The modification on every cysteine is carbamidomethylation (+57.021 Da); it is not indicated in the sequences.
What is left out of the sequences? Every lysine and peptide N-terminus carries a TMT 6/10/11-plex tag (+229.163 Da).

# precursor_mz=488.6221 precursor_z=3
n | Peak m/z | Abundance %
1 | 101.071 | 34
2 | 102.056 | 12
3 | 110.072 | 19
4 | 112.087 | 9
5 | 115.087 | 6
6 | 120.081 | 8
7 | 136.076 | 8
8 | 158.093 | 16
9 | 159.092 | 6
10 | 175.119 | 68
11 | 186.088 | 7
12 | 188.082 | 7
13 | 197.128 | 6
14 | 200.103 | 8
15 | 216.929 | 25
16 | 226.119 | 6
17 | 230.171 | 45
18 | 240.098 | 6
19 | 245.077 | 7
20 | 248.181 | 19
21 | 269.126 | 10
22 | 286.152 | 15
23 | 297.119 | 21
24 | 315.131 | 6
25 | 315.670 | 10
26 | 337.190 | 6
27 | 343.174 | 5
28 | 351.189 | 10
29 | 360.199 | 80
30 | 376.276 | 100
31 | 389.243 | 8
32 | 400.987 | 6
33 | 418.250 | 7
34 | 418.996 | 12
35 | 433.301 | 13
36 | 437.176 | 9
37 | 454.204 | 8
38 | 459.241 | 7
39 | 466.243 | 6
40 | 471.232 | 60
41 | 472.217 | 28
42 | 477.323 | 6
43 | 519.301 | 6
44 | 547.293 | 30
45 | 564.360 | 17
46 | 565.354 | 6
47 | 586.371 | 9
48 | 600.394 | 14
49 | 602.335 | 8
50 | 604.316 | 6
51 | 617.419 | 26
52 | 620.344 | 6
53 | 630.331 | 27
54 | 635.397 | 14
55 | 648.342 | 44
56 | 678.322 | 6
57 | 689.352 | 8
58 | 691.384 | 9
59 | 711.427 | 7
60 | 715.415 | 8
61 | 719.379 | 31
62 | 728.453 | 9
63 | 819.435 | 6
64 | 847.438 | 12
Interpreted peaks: 376.28 [y(1) +K] | 617.42 [y(3) +QL] | 418.25 [b(2) +ST] | 547.29 [b(3) +E] | 648.34 [b(4) +T] | 719.38 [b(5) +A] | 847.44 [b(6) +Q] | 600.39 [y(3)-NH3] | 728.45 [y(4)-NH3] | 630.33 [b(4)-H2O] | 519.30 [a(3)] | 620.34 [a(4)] | 691.38 [a(5)] | 101.07 [imm. Q] | 102.06 [imm. E] | 230.17 [cleaved tag]
Candidate: STETAQQLK
Estimated confidence: 0.99
Formula: C57[13C]8H112N14[15N]2O21 | From protein: Wolf-Hirschhorn syndrome candidate 2 (Human) (Nelfa, Q5U2N1) | Position in protein: 182-190 | Residues the ladder does not order: S1-T2, Q7-L8

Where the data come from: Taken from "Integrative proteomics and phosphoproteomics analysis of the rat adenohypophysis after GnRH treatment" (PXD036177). Sample source (organism): Rattus norvegicus. Experimental condition: material: adenohypophysis; multiplexed conditions: negative control and GnRH (gonadorelin) treated. The protease here was trypsin. Measured on Q Exactive HF (HCD).